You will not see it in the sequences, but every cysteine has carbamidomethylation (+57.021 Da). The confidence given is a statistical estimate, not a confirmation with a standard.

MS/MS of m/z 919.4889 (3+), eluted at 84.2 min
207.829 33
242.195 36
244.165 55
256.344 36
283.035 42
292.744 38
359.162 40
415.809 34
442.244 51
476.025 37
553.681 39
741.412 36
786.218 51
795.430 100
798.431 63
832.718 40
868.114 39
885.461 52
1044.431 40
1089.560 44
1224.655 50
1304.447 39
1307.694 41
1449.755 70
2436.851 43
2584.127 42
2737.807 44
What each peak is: y2+ 244.17 | y7+ 741.41 | y8+ 798.43 | y9+ 885.46 | y14+ 1449.76 | b7+ 795.43 | b12+ 1307.69 | b10-H2O+ 1089.56
ID: RPTPELTPQSVTPEPLQSGPAISEPK - 60%

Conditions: Biological source: Sparus aurata. Enzyme: trypsin. Spectra from Q Exactive.